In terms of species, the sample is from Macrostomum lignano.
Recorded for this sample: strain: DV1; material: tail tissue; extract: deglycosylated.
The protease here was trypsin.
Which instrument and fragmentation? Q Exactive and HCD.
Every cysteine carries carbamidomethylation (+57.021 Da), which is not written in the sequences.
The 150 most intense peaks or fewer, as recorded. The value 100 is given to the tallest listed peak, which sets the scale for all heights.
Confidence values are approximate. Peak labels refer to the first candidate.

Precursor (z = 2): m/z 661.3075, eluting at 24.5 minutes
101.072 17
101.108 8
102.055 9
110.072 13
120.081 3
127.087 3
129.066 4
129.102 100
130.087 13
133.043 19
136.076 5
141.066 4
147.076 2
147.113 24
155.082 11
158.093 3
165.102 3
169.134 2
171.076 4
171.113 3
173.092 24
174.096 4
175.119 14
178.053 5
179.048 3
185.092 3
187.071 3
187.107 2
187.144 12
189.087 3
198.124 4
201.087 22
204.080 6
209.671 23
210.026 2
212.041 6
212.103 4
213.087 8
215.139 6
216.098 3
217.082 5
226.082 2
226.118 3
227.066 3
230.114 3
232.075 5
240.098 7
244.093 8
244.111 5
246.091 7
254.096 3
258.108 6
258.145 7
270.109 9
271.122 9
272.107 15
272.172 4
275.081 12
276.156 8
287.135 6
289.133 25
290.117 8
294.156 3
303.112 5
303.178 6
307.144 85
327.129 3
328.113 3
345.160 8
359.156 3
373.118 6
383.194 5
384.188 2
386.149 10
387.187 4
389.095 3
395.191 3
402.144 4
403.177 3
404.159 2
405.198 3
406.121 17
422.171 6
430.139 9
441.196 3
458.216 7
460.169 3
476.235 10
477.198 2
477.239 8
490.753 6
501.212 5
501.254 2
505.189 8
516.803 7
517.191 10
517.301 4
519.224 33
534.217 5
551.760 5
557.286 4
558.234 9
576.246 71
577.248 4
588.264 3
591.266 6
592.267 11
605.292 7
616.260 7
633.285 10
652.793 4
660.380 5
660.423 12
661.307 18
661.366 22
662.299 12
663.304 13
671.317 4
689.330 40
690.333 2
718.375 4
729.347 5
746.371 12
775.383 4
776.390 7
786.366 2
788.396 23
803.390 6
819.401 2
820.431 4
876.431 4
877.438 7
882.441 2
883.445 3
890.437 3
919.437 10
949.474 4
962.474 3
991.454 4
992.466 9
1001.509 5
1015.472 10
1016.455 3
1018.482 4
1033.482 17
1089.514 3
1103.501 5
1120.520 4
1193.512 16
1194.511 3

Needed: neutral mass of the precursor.
Subtract 1.00728 from the m/z and multiply the result by 2: 1320.600 Da.

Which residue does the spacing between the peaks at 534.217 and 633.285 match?
Taking the difference yields 99.068, in agreement with valine (V), residue mass 99.068.

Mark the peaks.
147.11 -> y1; 307.14 -> y2; 422.17 -> y3; 519.22 -> y4; 576.25 -> y5; 689.33 -> y6; 788.40 -> y7; 919.44 -> y8; 1033.48 -> y9; 1193.51 -> y10; 289.13 -> b2; 403.18 -> b3; 534.22 -> b4; 633.29 -> b5; 746.37 -> b6; 803.39 -> b7; 1015.47 -> b9; 129.10 -> y1-18; 130.09 -> y1-17; 290.12 -> y2-17; 404.16 -> y3-18; 501.21 -> y4-18; 558.23 -> y5-18; 671.32 -> y6-18; 1016.46 -> y9-17; 271.12 -> b2-18; 272.11 -> b2-17; 386.15 -> b3-17; 517.19 -> b4-17; 616.26 -> b5-17; 729.35 -> b6-17; 786.37 -> b7-17; 882.44 -> b8-18; 101.11 -> a1; 605.29 -> a5; 718.38 -> a6; 652.79 -> parent-17(2+); 661.31 -> parent(2+); 127.09 -> internal-GP-28; 155.08 -> internal-GP; 171.11 -> internal-LG; 185.09 -> internal-PD-28; 213.09 -> internal-PD; 246.09 -> internal-NM; 270.11 -> internal-GPD; 275.08 -> internal-CN; 345.16 -> internal-NMV; 373.12 -> internal-PDC; 383.19 -> internal-LGPD; 406.12 -> internal-CNM; 430.14 -> internal-GPDC; 505.19 -> internal-CNMV; 133.04 -> immonium C(cam); 577.25 -> y5 isotope; 690.33 -> y6 isotope; 1194.51 -> y10 isotope

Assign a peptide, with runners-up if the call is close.
#1 KCNMVLGPDCK (0.99)

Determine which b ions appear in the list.
b2, b3, b4, b5, b6, b7 and b9.

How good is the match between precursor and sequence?
The computed m/z is 661.3067; the error is therefore +1.2 ppm.